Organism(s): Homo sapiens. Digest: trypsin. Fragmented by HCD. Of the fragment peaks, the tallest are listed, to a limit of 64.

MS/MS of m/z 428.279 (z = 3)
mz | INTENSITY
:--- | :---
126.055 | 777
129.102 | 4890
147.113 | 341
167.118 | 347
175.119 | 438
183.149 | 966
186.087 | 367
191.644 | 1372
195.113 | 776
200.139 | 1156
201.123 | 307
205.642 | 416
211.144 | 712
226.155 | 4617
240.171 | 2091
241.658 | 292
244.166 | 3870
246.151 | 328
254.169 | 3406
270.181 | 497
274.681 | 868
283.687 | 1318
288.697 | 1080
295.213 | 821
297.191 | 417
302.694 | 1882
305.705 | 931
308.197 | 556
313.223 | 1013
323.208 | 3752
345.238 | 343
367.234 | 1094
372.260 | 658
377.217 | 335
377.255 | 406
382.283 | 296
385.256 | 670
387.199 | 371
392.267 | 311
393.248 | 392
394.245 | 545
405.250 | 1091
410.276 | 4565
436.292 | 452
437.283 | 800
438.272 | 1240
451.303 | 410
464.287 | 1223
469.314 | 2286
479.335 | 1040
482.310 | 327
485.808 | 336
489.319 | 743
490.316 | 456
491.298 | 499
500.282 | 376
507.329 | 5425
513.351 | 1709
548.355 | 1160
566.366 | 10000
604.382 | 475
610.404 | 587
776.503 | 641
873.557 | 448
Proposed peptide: AKIPPPLPPKPK
P(correct): 99%
Other contenders: none
PTMs: none; Formula: C63H107N15O13; Cleavages seen: 10 of 11; Source protein: Mitogen-activated protein kinase kinase kinase kinase 3 (MAP4K3, Q8IVH8); Species: Homo sapiens; Order not shown by the fragments: A1-K2
Matched peaks: 129.102 = y1-H2O | 147.113 = y1 | 167.118 = int PP-CO | 183.149 = int IP-CO | 195.113 = int PP | 200.139 = b2 | 205.642 = b4 2+ | 211.144 = int IP | 226.155 = y2-H2O | 244.166 = y2 | 254.169 = b5 2+ | 283.687 = y5 2+ | 295.213 = b3-H2O | 302.694 = b6 2+ | 308.197 = int IPP | 313.223 = b3 | 323.208 = int PPK | 372.260 = y3 | 382.283 = a4 | 392.267 = b4-H2O | 393.248 = b4-NH3 | 405.250 = int IPPP | 410.276 = b4 | 436.292 = int KIPP | 437.283 = y8 2+ | 451.303 = y4-H2O | 469.314 = y4 | 479.335 = a5 | 485.808 = y9 2+ | 489.319 = b5-H2O | 507.329 = b5 | 566.366 = y5 | 604.382 = b6 | 776.503 = y7 | 873.557 = y8